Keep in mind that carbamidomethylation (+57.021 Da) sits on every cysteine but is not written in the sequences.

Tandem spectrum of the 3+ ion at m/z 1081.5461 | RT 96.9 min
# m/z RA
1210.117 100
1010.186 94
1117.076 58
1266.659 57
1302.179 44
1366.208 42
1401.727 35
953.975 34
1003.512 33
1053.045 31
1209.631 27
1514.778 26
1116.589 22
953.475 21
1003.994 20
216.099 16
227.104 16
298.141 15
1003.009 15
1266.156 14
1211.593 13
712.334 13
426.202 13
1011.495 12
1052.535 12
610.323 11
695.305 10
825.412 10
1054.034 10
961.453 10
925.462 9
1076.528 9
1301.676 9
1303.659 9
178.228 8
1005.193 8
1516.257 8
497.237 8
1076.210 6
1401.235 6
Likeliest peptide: TNPEAQALWQVVGSSVIMRVDAECMPVVR [0.90]
PTMs: only the fixed ones
Chemical formula: C139H228N40O43S3
Matched intensity: 34%
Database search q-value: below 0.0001
From protein: Galectin-3-binding protein (Lgals3bp, Q07797)
Position in protein: 178-206
Protein's organism: Mus musculus
Identified fragments: 961.453: y8, 953.475: y17²⁺, 1003.009: y18²⁺, 1052.535: y19²⁺, 1116.589: y20²⁺, 1209.631: y21²⁺, 1266.156: y22²⁺, 1301.676: y23²⁺, 1401.235: y25²⁺, 216.099: b2, 712.334: b7, 825.412: b8, 1011.495: b9, 695.305: b7-NH3, 298.141: int. PEA, 426.202: int. PEAQ, 497.237: int. PEAQA, 610.323: int. PEAQAL, 953.975: y17²⁺ 13C, 1003.512: y18²⁺ 13C

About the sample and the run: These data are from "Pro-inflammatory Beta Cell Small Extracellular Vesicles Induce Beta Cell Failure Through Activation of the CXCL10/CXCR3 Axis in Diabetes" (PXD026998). Organism of origin: Mus musculus. Recorded for this sample: strain: MIN6; material: small extracellular vesicles from beta cells; treatment: pro-inflammatory cytokines. Enzyme used for proteolysis: trypsin. MS/MS on Orbitrap Fusion Lumos, fragmentation by HCD.